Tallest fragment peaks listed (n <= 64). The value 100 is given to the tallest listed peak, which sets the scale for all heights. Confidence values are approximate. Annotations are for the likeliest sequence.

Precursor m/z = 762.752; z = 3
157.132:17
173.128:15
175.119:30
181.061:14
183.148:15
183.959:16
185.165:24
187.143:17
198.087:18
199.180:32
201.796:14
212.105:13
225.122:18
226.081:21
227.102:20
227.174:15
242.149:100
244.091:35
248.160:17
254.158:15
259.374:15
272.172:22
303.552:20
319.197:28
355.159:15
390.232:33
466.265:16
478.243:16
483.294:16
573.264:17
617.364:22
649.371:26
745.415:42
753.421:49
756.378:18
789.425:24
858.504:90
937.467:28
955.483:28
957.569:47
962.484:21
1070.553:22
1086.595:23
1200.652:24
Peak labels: 242.15 = b2 | 858.50 = y8 | 957.57 = y9 | 745.42 = y7 | 244.09 = int. NE | 390.23 = y4 | 319.20 = y3 | 955.48 = b9-H2O | 1200.65 = y11 | 1086.60 = b10 | 617.36 = y6 | 226.08 = int. NE-H2O | 225.12 = b2-NH3 | 248.16 = y2 | 483.29 = b4 | 466.27 = b4-NH3
Candidate: LQIQSTQSSLNEVIQNLAATK
Posterior probability: 99%
Chemical formula: C97H168N28O35
Monoisotopic mass: 2285.2227 Da
Bond coverage: 10 of 20
Precursor neutral mass: 2285.234 Da
Stretches of unproven order: L1-Q2, I3-Q4, S5-L10, N11-E12, N16-L17, T20-K21

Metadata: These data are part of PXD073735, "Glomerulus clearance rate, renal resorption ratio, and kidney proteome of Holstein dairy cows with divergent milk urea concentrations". Source organism: Bos taurus. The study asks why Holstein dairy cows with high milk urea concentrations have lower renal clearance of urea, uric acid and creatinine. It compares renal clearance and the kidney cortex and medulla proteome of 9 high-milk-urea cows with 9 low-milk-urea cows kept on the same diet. Conditions of this sample: strain: German Holstein; material: kidney cortex and medulla; medium: total mixed ration, 15% crude protein. Proteolysis was carried out with trypsin. Source instrument: Q Exactive HF.